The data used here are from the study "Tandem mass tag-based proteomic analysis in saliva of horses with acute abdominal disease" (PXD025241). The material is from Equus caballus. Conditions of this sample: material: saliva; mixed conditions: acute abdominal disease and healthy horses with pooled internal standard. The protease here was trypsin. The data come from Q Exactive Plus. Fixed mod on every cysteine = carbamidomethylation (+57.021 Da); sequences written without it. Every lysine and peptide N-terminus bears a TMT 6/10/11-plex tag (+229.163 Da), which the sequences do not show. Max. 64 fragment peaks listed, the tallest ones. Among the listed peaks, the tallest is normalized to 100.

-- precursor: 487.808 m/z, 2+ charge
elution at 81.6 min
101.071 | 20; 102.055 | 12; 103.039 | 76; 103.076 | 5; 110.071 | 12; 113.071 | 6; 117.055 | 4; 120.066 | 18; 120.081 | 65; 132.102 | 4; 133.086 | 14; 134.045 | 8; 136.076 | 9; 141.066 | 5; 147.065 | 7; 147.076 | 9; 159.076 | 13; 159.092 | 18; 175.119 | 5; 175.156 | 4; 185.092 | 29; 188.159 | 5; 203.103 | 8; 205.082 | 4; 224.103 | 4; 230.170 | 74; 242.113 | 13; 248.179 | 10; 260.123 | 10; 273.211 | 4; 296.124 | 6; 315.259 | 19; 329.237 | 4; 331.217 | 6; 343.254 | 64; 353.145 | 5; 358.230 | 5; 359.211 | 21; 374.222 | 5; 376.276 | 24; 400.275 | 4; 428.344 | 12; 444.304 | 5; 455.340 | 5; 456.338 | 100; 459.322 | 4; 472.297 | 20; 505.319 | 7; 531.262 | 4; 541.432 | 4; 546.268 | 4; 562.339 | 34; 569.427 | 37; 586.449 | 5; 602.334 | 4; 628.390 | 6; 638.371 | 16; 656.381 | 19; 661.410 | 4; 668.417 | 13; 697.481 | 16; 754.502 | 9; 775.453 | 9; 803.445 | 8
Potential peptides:
1. LIIQGTT (confidence 0.98)
Modified residues: only the fixed ones | Formula: C41[13C]4H80N9[15N]O13 | Monoisotopic mass: 973.6011 Da | Share of listed intensity explained: 41% | Backbone bonds with an ion: 6 of 6
Peak annotations: imm(Q) at 101.071 | y1-18 at 102.055 | y1 at 120.066 | y2-18 at 203.103 | intact tag at 230.170 | y3-18 at 260.123 | a1 at 315.259 | b1 at 343.254 | a2 at 428.344 | b2 at 456.338 | a3 at 541.432 | b3 at 569.427 | b4 at 697.481 | b5 at 754.502